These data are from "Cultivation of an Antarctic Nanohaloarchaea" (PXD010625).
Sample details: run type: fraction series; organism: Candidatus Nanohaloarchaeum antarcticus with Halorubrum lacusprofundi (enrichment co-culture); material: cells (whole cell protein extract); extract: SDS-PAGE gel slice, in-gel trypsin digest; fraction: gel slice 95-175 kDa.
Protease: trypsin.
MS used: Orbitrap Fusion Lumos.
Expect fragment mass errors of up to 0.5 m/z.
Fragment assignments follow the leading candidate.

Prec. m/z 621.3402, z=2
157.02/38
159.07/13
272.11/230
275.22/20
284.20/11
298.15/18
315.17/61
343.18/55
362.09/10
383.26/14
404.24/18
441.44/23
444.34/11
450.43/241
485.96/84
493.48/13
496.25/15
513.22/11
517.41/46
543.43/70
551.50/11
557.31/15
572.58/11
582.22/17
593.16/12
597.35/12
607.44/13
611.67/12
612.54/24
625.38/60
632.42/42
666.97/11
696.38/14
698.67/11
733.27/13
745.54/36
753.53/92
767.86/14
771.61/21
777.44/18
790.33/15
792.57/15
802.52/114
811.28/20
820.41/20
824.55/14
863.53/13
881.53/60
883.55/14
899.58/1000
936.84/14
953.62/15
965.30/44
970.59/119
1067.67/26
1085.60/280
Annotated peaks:
ion	m/z
y(8)+	899.58
y(10)+	1085.60
y(8)++	450.43
b(3)+	272.11
y(9)+	970.59
y(7)+	802.52
y(9)++	485.96
y(10)++	543.43
a(4)+	315.17
y(8)-H2O+	881.53
b(4)+	343.18
y(4)+	517.41
y(5)+	632.42
b(2)+	157.02
y(6)+	745.54
p-H2O++	612.54
y(8)-H2O++	441.44
y(2)+	275.22
b(9)-H2O+	820.41
Top candidate: GVDAPGIDLEKK
How sure: 0.99
Modified residues: none; Calculated monoisotopic mass: 1240.6663 Da; Intensity explained: 79%; Cleavages seen: 8 of 11; Observed mass: 1240.666 Da; Order taken from the database: G1-V2, L9-E10